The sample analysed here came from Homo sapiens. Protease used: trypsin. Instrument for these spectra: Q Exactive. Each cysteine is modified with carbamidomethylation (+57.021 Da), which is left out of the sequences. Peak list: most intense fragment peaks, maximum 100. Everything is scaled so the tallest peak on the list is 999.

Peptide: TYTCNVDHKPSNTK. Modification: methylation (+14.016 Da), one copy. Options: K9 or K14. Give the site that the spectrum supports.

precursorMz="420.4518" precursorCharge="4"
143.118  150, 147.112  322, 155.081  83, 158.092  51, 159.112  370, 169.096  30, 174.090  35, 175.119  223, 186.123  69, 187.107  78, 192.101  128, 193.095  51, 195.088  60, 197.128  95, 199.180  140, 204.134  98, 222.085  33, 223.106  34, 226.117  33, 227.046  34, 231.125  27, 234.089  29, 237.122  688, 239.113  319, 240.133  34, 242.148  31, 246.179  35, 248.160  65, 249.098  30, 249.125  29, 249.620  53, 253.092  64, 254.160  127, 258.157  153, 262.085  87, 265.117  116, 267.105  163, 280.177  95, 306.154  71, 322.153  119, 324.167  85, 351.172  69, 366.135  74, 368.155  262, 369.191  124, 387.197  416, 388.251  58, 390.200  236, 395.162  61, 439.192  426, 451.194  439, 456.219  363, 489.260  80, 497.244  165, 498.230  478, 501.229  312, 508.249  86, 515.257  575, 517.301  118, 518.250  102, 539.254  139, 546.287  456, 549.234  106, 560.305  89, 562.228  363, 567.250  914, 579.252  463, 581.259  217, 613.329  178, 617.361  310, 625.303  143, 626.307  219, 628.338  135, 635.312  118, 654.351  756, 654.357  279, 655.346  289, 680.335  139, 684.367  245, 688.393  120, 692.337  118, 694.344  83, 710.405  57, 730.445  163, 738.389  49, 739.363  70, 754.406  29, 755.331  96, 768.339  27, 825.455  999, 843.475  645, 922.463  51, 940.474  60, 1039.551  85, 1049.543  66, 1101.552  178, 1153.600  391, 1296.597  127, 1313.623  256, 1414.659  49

y1 at 147.112, y5 at 546.287 and b9 2+ at 567.250 can be matched with the modification on K9, but not with it on K14. So it is K9: TYTCNVDHK[Methyl]PSNTK.

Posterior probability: 0.90
Peak annotations:
  147.112 y1
  237.122 a2
  248.160 y2
  265.117 b2
  546.287 y5
  567.250 b9 2+
  688.393 y6
  825.455 y7
  922.463 y8-H2O
  940.474 y8
  1039.551 y9
  1153.600 y10
  1296.597 y11-NH3
  1313.623 y11
  1414.659 y12